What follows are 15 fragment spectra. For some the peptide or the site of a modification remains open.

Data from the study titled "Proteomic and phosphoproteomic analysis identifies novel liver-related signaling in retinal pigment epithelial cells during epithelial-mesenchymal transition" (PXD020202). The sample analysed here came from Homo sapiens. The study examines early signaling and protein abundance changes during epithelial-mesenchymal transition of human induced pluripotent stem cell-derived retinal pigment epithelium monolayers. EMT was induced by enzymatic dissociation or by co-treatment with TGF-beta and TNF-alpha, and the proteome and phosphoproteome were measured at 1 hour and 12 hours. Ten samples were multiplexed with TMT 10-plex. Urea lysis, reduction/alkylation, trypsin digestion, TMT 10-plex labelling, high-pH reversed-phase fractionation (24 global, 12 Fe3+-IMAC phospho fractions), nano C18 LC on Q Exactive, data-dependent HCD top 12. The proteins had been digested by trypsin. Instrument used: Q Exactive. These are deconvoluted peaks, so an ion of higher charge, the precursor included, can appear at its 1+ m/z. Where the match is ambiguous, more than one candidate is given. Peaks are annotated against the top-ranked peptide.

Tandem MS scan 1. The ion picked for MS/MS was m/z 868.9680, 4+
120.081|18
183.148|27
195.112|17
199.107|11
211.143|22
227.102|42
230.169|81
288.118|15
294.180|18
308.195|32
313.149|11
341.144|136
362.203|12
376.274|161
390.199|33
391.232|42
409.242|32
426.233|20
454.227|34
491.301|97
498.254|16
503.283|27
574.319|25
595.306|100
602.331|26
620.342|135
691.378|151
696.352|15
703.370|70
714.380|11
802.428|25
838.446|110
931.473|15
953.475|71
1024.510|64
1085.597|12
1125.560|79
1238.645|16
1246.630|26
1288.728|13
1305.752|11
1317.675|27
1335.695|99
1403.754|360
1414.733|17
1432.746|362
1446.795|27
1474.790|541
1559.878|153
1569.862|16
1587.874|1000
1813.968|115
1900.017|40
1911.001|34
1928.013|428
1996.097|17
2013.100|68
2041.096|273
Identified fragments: {"376.27": "y1 +K[TMT6plex]", "491.30": "y2 +D", "620.34": "y3 +E", "691.38": "y4 +A", "838.45": "y5 +F", "953.48": "y6 +D", "1024.51": "y7 +A", "1125.56": "y8 +T", "1238.65": "y9 +L", "1335.70": "y10 +P", "1432.75": "y11 +P", "390.20": "b1 +[TMT6plex]-C[Carbamidomethyl]", "503.28": "b2 +I", "574.32": "b3 +A", "802.43": "b5 +EV", "931.47": "b6 +E", "1288.73": "b7 +K[TMT6plex]", "1403.75": "b8 +D", "1474.79": "b9 +A", "1587.87": "b10 +I", "1813.97": "b12 +PE", "1928.01": "b13 +N", "2041.10": "b14 +L", "602.33": "y3-H2O", "1317.68": "y10-H2O", "1414.73": "y11-H2O", "1569.86": "b10-H2O", "362.20": "a1", "1446.80": "a9", "1559.88": "a10", "1900.02": "a13", "2013.10": "a14", "183.15": "internal-IP-CO", "195.11": "internal-PP", "199.11": "internal-PE-CO", "211.14": "internal-IP", "227.10": "internal-PE", "288.12": "internal-TAD", "308.20": "internal-LPP", "341.14": "internal-PEN", "409.24": "internal-PPLT", "454.23": "internal-IPEN", "498.25": "internal-PLTAD", "595.31": "internal-PPLTAD", "120.08": "Imm-F", "230.17": "whole tag"}
Best hit: [TMT6plex]-C[Carbamidomethyl]IAEVEK[TMT6plex]DAIPENLPPLTADFAEDK[TMT6plex] (99%)
Protein's organism: Bos taurus; Cleavage: one end was not made by the enzyme; Residues the ladder does not order: E4-V5, P11-E12

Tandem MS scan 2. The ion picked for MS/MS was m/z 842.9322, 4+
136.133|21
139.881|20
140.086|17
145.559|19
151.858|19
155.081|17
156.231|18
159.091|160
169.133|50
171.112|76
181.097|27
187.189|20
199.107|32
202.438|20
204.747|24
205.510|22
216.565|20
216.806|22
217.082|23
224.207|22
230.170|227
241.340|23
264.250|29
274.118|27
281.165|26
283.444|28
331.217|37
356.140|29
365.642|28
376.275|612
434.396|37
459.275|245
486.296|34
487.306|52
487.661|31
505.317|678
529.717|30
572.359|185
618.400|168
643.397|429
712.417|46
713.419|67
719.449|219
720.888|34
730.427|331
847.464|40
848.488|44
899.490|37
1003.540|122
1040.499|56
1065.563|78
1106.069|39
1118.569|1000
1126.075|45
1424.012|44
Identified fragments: {"376.28": "y1 +K[TMT6plex]", "505.32": "y2 +E", "618.40": "y3 +L", "719.45": "y4 +T", "848.49": "y5 +E", "720.89": "y11²⁺", "847.46": "y14²⁺ +GPV", "1126.08": "y19²⁺", "331.22": "b1 +[TMT6plex]-T", "459.28": "b2 +Q", "572.36": "b3 +L", "643.40": "b4 +A", "730.43": "b5 +S", "1003.54": "b7 +WS", "1118.57": "b8 +D", "487.31": "y2-H2O", "712.42": "b5-H2O", "155.08": "internal-GP", "171.11": "internal-VA", "181.10": "internal-PT-H2O", "199.11": "internal-PT", "274.12": "internal-SW", "159.09": "Imm-W", "230.17": "whole tag"}
Best hit: [TMT6plex]-TQLASWSDPTEETGPVAGILDTETLEK[TMT6plex] + a sodium ion in place of a proton (+21.982 Da) (site open) (90%)
Protein's organism: Homo sapiens

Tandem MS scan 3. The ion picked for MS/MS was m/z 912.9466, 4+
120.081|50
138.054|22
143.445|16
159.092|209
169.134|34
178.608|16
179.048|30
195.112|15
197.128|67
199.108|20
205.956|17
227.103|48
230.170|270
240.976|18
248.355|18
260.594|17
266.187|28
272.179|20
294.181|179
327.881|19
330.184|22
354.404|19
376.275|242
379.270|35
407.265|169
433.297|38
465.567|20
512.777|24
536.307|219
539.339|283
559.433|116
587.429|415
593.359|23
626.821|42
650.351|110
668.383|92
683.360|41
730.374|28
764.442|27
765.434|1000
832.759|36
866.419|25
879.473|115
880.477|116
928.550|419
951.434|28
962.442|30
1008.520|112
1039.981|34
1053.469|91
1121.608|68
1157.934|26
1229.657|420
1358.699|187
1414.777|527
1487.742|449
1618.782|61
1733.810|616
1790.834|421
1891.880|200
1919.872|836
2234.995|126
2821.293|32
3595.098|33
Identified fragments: {"376.28": "y1 +K[TMT6plex]", "539.34": "y2 +Y", "668.38": "y3 +E", "765.43": "y4 +P", "1008.52": "y6 +QN[Deamidated]", "1121.61": "y7 +I", "1414.78": "y10 +PPV", "587.43": "b1 +[TMT6plex]-K[TMT6plex]", "407.27": "b3²⁺ +PE", "928.55": "b4 +D", "1229.66": "b6 +WD", "1358.70": "b7 +E", "1487.74": "b8 +E", "1618.78": "b9 +M", "1733.81": "b10 +D", "1790.83": "b11 +G", "1919.87": "b12 +E", "2235.00": "b14 +WE", "951.43": "b12-H2O²⁺", "559.43": "a1", "1891.88": "a12", "169.13": "internal-PV-CO", "195.11": "internal-PP", "197.13": "internal-PV", "199.11": "internal-PE-CO", "227.10": "internal-PE", "294.18": "internal-PPV", "650.35": "internal-PPVIQN[Deamidated]", "159.09": "Imm-W", "230.17": "whole tag"}
Best hit: [TMT6plex]-K[TMT6plex]PEDWDEEMDGEWEPPVIQN[Deamidated]PEYK[TMT6plex] (50%); alternatively [TMT6plex]-K[TMT6plex]PEDWDEEMDGEWEPPVIQ[Deamidated]NPEYK[TMT6plex] (50%)
The peaks do not settle the modification site.
Protein's organism: Homo sapiens

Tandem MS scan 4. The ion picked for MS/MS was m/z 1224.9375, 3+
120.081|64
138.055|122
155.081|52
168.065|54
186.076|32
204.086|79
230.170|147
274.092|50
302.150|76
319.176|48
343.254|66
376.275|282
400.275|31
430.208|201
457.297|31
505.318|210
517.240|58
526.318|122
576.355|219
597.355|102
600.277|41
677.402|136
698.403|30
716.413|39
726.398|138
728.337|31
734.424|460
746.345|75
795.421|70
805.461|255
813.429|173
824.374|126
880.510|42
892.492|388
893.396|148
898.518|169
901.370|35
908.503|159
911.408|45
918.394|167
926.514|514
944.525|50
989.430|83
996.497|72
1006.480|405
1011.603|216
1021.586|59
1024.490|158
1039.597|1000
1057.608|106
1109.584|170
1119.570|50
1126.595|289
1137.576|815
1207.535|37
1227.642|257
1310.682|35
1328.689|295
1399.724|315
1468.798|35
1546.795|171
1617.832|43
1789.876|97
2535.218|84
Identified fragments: {"376.28": "y1 +K[TMT6plex]", "505.32": "y2 +E", "576.36": "y3 +A", "677.40": "y4 +T", "734.42": "y5 +G", "805.46": "y6 +A", "892.49": "y7 +S", "1126.60": "y9 +SF", "1227.64": "y10 +T", "1328.69": "y11 +T", "1399.72": "y12 +A", "1546.80": "y13 +F", "1617.83": "y14 +A", "1789.88": "y16 +GD", "2535.22": "y23", "343.25": "b1 +[TMT6plex]-L", "400.28": "b2 +G", "457.30": "b3 +G", "824.37": "b6 +S[Phospho]AE", "911.41": "b7 +S", "1024.49": "b8 +L", "1137.58": "b9 +I", "716.41": "y5-H2O", "1310.68": "y11-H2O", "526.32": "b4-H3PO4", "597.36": "b5-H3PO4", "726.40": "b6-H3PO4", "813.43": "b7-H3PO4", "893.40": "b7-H2O", "926.51": "b8-H3PO4", "1006.48": "b8-H2O", "1039.60": "b9-H3PO4", "1119.57": "b9-H2O", "1468.80": "b13-H3PO4", "996.50": "a8", "1109.58": "a9", "155.08": "internal-PG", "302.15": "internal-PGF", "430.21": "internal-PGFQ", "517.24": "internal-PGFQS", "120.08": "Imm-F", "230.17": "whole tag"}
Best hit: [TMT6plex]-LGGS[Phospho]AESLIPGFQSTQGDAFATTSFSAGTAEK[TMT6plex] at M+1 (99%)
Protein's organism: Homo sapiens; Residues the ladder does not order: S4-E6, P10-Q16, G17-D18, S24-F25

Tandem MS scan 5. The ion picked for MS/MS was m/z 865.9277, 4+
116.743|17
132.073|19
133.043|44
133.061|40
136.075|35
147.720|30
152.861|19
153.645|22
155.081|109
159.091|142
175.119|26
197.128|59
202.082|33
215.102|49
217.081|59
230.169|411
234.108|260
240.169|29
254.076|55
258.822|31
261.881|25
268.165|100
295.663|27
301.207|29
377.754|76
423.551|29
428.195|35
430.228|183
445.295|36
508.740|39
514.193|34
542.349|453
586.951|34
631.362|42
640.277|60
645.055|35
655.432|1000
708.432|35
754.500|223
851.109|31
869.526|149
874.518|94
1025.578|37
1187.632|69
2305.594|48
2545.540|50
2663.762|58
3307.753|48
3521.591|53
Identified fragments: {"133.06": "y1 +N", "234.11": "y2 +T", "430.23": "y4 +PV", "874.52": "y6 +SK[TMT6plex]", "301.21": "b1 +[TMT6plex]-A", "542.35": "b4 +LGA", "655.43": "b5 +L", "754.50": "b6 +V", "869.53": "b7 +D", "1187.63": "b10 +SC[Carbamidomethyl]A", "217.08": "y2-NH3", "155.08": "internal-PG", "197.13": "internal-PV", "215.10": "internal-VD", "268.17": "internal-PGL", "428.20": "internal-PGLC[Carbamidomethyl]", "445.30": "internal-SK[TMT6plex]", "514.19": "internal-PDWD", "631.36": "internal-DASK[TMT6plex]", "640.28": "internal-PGLC[Carbamidomethyl]PD", "133.04": "Imm-C(cam)", "159.09": "Imm-W", "230.17": "whole tag"}
Best hit: [TMT6plex]-ALGALVDSC[Carbamidomethyl]APGLC[Carbamidomethyl]PDWDSWDASK[TMT6plex]PVTN (90%)
Protein's organism: Homo sapiens; Cleavage: one end was not made by the enzyme; Residues the ladder does not order: L2-A4, S8-A10, P11-A22, S23-K24, P25-V26

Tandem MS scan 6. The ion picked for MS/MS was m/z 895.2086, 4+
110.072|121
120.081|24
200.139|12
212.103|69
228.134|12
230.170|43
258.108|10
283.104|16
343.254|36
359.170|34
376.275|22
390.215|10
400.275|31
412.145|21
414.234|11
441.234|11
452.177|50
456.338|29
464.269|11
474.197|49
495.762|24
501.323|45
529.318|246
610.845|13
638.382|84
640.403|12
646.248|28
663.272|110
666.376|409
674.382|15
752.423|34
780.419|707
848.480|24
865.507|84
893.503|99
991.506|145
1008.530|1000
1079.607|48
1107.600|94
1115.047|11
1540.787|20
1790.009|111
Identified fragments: no assignments
Best hit: no peptide assigned

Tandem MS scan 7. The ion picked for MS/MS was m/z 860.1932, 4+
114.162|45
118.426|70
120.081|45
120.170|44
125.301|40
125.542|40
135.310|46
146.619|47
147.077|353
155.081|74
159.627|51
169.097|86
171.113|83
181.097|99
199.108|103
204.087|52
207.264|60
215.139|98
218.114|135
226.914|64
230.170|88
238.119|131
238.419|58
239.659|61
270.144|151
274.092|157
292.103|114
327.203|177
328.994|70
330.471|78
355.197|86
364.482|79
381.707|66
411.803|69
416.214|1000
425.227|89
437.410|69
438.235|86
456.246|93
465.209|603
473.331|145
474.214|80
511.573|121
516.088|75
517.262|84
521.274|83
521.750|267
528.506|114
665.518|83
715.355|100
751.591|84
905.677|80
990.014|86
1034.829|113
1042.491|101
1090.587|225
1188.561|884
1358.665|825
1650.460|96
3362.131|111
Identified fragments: {"147.08": "y1 +Q", "218.11": "y2 +A", "416.21": "y4 +PT", "517.26": "y5 +T", "474.21": "b7²⁺", "1188.56": "b9 +LQ", "1358.67": "b11 +LG", "715.36": "b12²⁺ +A", "381.71": "b6-H3PO4²⁺", "425.23": "b7-H3PO4²⁺", "465.21": "b7-H2O²⁺", "1042.49": "b8-H2O", "521.75": "b8-H2O²⁺", "1090.59": "b9-H3PO4", "155.08": "internal-PG", "169.10": "internal-PA", "171.11": "internal-LG", "181.10": "internal-TP-H2O", "199.11": "internal-TP", "215.14": "internal-TL", "270.14": "internal-ATP", "355.20": "internal-AVSP", "438.24": "internal-PAATP", "230.17": "whole tag"}
Best hit: [TMT6plex]-AHSS[Phospho]PASLQLGAVSPGTLTPTGVVSGPAATPTAQ (70%); alternatively [TMT6plex]-AHS[Phospho]SPASLQLGAVSPGTLTPTGVVSGPAATPTAQ (15%)
The peaks do not settle the modification site.
Protein's organism: Homo sapiens

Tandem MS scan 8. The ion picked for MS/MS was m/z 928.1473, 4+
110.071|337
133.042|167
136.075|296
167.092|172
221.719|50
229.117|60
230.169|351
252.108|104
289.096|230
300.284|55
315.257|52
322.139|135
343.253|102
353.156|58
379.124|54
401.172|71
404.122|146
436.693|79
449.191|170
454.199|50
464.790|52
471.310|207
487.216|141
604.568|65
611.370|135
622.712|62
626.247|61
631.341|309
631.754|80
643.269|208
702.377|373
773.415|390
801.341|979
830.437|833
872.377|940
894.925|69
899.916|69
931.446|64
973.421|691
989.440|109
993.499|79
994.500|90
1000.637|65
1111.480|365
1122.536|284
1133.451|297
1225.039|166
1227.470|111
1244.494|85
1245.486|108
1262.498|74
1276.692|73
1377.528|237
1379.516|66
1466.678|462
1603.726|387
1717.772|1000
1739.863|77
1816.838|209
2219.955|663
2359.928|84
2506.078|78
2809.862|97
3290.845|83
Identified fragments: {"449.19": "y3 +NC[Carbamidomethyl]R", "643.27": "y4 +H[Carbamidomethyl]", "322.14": "y4²⁺", "801.34": "y6 +GT", "401.17": "y6²⁺", "872.38": "y7 +A", "436.69": "y7²⁺", "973.42": "y8 +T", "487.22": "y8²⁺", "1133.45": "y9 +C[Carbamidomethyl]", "1262.50": "y10 +E", "631.75": "y10²⁺", "1377.53": "y11 +D", "343.25": "b1 +[TMT6plex]-I", "471.31": "b2 +Q", "631.34": "b3 +C[Carbamidomethyl]", "702.38": "b4 +A", "773.42": "b5 +A", "830.44": "b6 +G", "993.50": "b7 +Y", "1122.54": "b8 +E", "1466.68": "b11 +QSE", "1603.73": "b12 +H", "1717.77": "b13 +N", "1816.84": "b14 +V", "2219.96": "b17 +C[Carbamidomethyl]QD", "626.25": "y4-NH3", "1244.49": "y10-H2O", "899.92": "b14-H2O²⁺", "315.26": "a1", "229.12": "internal-DI", "252.11": "internal-HN", "289.10": "internal-QC[Carbamidomethyl]", "353.16": "internal-GTH[Carbamidomethyl]", "404.12": "internal-C[Carbamidomethyl]QD", "110.07": "Imm-H", "133.04": "Imm-C(cam)", "136.08": "Imm-Y", "230.17": "whole tag", "994.50": "b7+i"}
Best hit: [TMT6plex]-IQC[Carbamidomethyl]AAGYEQSEHNVC[Carbamidomethyl]QDIDEC[Carbamidomethyl]TAGTH[Carbamidomethyl]NC[Carbamidomethyl]R (90%)
Protein's organism: Homo sapiens; Residues the ladder does not order: Q9-E11, C15-D17, G24-T25, N27-R29

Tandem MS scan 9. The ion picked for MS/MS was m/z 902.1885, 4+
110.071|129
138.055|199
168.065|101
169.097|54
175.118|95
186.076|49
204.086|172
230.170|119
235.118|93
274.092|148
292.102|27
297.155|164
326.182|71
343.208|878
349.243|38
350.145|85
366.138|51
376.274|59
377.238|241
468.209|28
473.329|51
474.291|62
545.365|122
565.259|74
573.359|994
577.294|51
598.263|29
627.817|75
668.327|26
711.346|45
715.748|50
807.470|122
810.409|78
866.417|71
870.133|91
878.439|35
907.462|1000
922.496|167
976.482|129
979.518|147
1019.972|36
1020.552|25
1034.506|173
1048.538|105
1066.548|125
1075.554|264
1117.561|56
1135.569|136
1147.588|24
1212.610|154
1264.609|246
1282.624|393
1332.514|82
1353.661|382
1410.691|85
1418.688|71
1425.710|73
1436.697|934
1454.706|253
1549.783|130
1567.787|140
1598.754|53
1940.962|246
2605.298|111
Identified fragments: {"175.12": "y1 +R", "343.21": "y3 +PA", "810.41": "y8", "907.46": "y9 +P", "1019.97": "y19²⁺", "377.24": "b1 +[TMT6plex]-F", "474.29": "b2 +P", "573.36": "b3 +V", "807.47": "b5 +PH", "922.50": "b6 +N[Deamidated]", "979.52": "b7 +G", "1066.55": "b8 +S", "577.29": "b9²⁺ +S", "1282.62": "b10 +E", "1353.66": "b11 +A", "1454.71": "b12 +T", "1567.79": "b13 +L", "326.18": "y3-NH3", "976.48": "y10-H2O", "1075.55": "y11-H2O", "1212.61": "y12-H2O", "1940.96": "y19-H3PO4", "1048.54": "b8-H2O", "1135.57": "b9-H2O", "1264.61": "b10-H2O", "668.33": "b11-H2O²⁺", "1436.70": "b12-H2O", "1549.78": "b13-H2O", "349.24": "a1", "545.37": "a3", "169.10": "internal-PA", "235.12": "internal-PH", "297.16": "internal-PAQ", "350.15": "internal-PHN[Deamidated]", "468.21": "internal-PPSAD", "565.26": "internal-PPPSAD", "110.07": "Imm-H", "230.17": "whole tag"}
Best hit: [TMT6plex]-FPVPHN[Deamidated]GSSEATLPAQMS[Phospho]TLHVSPPPSADPAR (90%)
Protein's organism: Homo sapiens; Residues the ladder does not order: P4-H5, P14-S23, P25-D29, P30-A31

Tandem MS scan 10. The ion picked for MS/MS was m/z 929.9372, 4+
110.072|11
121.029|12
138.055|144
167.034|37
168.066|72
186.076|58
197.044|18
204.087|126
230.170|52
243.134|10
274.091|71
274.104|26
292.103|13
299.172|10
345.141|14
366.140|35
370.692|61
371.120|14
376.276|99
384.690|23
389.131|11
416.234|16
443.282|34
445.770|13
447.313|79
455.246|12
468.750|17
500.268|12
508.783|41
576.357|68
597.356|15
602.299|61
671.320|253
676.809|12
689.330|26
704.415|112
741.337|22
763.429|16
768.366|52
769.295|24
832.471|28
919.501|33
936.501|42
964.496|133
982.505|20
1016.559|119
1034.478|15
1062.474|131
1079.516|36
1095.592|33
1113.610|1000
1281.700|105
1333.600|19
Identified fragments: {"376.28": "y1 +K[TMT6plex]", "447.31": "y2 +A", "576.36": "y3 +E", "704.42": "y5 +GA", "832.47": "y6 +Q", "919.50": "y7 +S", "1016.56": "y8 +P", "508.78": "y8²⁺", "1113.61": "y9 +P", "1281.70": "y11 +PA", "416.23": "b2 +[TMT6plex]-GE", "602.30": "b4 +GE", "769.30": "b5 +S[Phospho]", "1062.47": "b8 +PPV", "500.27": "y8-NH3²⁺", "1095.59": "y9-H2O", "455.25": "b3-H2O", "671.32": "b5-H3PO4", "768.37": "b6-H3PO4", "964.50": "b8-H3PO4", "1079.52": "b9-H3PO4", "1034.48": "a8", "243.13": "internal-IE", "274.10": "internal-N[Deamidated]GT", "345.14": "internal-ATGD", "389.13": "internal-N[Deamidated]GTD", "230.17": "whole tag"}
Best hit: [TMT6plex]-GEGES[Phospho]PPVN[Deamidated]GTDEAAGATGDAIEPAPPSQGAEAK[TMT6plex] (85%)
Protein's organism: Homo sapiens; Residues the ladder does not order: G1-E2, G3-E4, P6-V8, N9-E23, P24-A25, G30-A31

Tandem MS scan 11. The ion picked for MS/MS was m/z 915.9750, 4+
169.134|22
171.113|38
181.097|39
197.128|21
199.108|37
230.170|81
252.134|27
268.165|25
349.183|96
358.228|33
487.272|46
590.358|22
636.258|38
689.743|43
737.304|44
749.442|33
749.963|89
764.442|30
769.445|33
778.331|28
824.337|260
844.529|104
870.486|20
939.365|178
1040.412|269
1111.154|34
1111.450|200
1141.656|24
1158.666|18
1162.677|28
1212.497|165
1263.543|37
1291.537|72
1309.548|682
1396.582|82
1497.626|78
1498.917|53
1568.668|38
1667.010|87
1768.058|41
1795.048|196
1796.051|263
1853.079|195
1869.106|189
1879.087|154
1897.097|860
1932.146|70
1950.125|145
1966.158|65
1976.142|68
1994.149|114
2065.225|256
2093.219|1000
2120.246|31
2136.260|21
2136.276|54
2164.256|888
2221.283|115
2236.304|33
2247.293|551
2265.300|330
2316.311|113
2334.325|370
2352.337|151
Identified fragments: {"349.18": "y3 +SSR", "636.26": "y6 +S[Formyl]GD", "737.30": "y7 +T", "824.34": "y8 +S", "939.37": "y9 +D", "1040.41": "y10 +T", "1111.45": "y11 +A", "1212.50": "y12 +T", "1309.55": "y13 +P", "1396.58": "y14 +S", "1497.63": "y15 +T", "1568.67": "y16 +A", "358.23": "b1 +[TMT6plex]-Q", "487.27": "b2 +E", "844.53": "b3 +K[TMT6plex]", "1141.66": "b6 +PAE", "1498.92": "b7 +K[TMT6plex]", "749.96": "b7²⁺", "1667.01": "b9 +PA", "1796.05": "b10 +E", "1897.10": "b11 +T", "1994.15": "b12 +P", "2093.22": "b13 +V", "2164.26": "b14 +A", "2265.30": "b15 +T", "2352.34": "b16 +S", "1291.54": "y13-H2O", "1879.09": "b11-H2O", "1976.14": "b12-H2O", "2247.29": "b15-H2O", "2334.33": "b16-H2O", "1768.06": "a10", "1869.11": "a11", "1966.16": "a12", "2065.23": "a13", "2136.26": "a14", "169.13": "internal-PV-CO", "171.11": "internal-VA", "181.10": "internal-TP-H2O", "197.13": "internal-PV", "199.11": "internal-TP", "268.17": "internal-PVA", "230.17": "whole tag"}
Best hit: [TMT6plex]-QEK[TMT6plex]PAEK[TMT6plex]PAETPVATSPTATDSTS[Formyl]GDSSR (80%)

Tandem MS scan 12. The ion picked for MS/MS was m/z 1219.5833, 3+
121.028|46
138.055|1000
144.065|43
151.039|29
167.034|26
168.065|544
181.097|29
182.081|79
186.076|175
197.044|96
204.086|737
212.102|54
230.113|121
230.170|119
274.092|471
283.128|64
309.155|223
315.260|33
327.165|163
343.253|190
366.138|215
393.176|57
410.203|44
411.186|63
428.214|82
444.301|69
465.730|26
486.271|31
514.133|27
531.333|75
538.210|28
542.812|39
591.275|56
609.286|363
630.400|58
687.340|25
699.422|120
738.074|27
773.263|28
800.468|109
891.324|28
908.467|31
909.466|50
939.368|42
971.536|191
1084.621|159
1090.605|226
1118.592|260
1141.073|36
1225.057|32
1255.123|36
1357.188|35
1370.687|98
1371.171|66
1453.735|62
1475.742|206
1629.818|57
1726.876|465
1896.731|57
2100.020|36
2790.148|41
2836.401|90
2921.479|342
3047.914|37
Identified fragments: {"182.08": "y1 +Y", "283.13": "y2 +T", "411.19": "y3 +Q", "609.29": "y5 +PT", "1629.82": "y14", "1726.88": "y15 +P", "343.25": "b1 +[TMT6plex]-I", "444.30": "b2 +T", "531.33": "b3 +S", "630.40": "b4 +V", "393.18": "y3-H2O", "591.28": "y5-H2O", "699.42": "b5-H3PO4", "800.47": "b6-H3PO4", "971.54": "b8-H3PO4", "1084.62": "b9-H3PO4", "1475.74": "b25-H3PO4²⁺", "315.26": "a1", "309.16": "internal-QTP-H2O", "327.17": "internal-QTP", "428.21": "internal-PTQT", "230.17": "whole tag"}
Best hit: [TMT6plex]-ITSVS[Phospho]TGNLC[Carbamidomethyl]TEEQTPPPRPEAYPIPTQTY (80%); alternatively [TMT6plex]-ITSVST[Phospho]GNLC[Carbamidomethyl]TEEQTPPPRPEAYPIPTQTY (15%)
The peaks do not settle the modification site.
Protein's organism: Homo sapiens

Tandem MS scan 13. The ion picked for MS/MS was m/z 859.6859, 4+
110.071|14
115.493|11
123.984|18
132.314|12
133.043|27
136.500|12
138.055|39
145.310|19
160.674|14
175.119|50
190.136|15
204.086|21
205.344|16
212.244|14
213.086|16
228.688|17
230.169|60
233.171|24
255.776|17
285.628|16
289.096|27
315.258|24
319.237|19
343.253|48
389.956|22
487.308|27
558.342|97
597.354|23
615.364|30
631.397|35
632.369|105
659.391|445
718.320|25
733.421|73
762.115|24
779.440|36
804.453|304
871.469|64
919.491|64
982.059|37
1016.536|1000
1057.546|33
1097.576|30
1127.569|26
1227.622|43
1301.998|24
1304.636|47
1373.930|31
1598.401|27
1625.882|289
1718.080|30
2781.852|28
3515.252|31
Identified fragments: {"175.12": "y1 +R", "632.37": "y6", "733.42": "y7 +T", "804.45": "y8 +A", "919.49": "y9 +D", "1016.54": "y10 +P", "1304.64": "y12 +C[Carbamidomethyl]Q", "343.25": "b1 +[TMT6plex]-L", "487.31": "b3 +SG", "558.34": "b4 +A", "659.39": "b5 +T", "871.47": "b7 +PN[Deamidated]", "1057.55": "b9 +GE", "1127.57": "y11-NH3", "1625.88": "b13-H3PO4", "1097.58": "b18-H3PO4²⁺", "315.26": "a1", "631.40": "a5", "213.09": "internal-PN[Deamidated]", "289.10": "internal-C[Carbamidomethyl]Q", "133.04": "Imm-C(cam)", "230.17": "whole tag"}
Best hit: [TMT6plex]-LSGATPN[Deamidated]GEAAK[TMT6plex]S[Phospho]PPTIC[Carbamidomethyl]QPDATGSSLLR (90%)
Protein's organism: Homo sapiens; Residues the ladder does not order: S2-G3, P6-N7, G8-E9, A10-I17, C18-Q19, G24-L28

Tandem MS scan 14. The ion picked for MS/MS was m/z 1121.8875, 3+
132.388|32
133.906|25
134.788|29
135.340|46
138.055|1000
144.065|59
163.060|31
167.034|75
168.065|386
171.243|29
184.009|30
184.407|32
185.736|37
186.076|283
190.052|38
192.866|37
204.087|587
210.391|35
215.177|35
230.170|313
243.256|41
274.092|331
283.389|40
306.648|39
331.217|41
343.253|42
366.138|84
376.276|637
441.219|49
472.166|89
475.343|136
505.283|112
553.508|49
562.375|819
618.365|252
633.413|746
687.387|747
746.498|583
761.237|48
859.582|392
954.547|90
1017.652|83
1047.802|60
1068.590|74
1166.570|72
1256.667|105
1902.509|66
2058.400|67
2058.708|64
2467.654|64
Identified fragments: {"376.28": "y1 +K[TMT6plex]", "475.34": "y2 +V", "562.38": "y3 +S", "633.41": "y4 +A", "746.50": "y5 +L", "859.58": "y6 +I", "1017.65": "y8 +SA", "331.22": "b1 +[TMT6plex]-T", "505.28": "b3 +SS", "618.37": "b4 +L", "1166.57": "b9", "687.39": "b5-H3PO4", "954.55": "b8-H3PO4", "1068.59": "b9-H3PO4", "1256.67": "b11-H3PO4", "230.17": "whole tag"}
Best hit: [TMT6plex]-TSSLS[Phospho]PGLNTSN[Deamidated]GDGSETETTSAILASVK[TMT6plex] (80%); alternatively [TMT6plex]-TSSLS[Phospho]PGLNTSNGDGSETETTSAILASVK[TMT6plex] at M+1 (10%)
A deamidated peptide is hard to tell from a heavier isotope of the unmodified one.
Protein's organism: Homo sapiens

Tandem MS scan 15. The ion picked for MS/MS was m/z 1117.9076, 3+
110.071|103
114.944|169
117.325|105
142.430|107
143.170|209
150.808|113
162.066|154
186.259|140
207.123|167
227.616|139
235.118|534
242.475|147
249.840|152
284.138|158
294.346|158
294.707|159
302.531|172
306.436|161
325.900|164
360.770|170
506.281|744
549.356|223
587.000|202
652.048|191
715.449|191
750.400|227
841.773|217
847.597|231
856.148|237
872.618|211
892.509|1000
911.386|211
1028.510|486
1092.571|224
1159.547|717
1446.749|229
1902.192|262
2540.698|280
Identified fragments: {"892.51": "y5", "506.28": "b2 +[TMT6plex]-FE", "750.40": "b4 +PF", "1028.51": "b6 +FM", "1159.55": "b7 +M", "110.07": "Imm-H"}
Best hit: [TMT6plex]-FEPFFMMIATPAPHSPWTAAPQYQK[TMT6plex] (60%)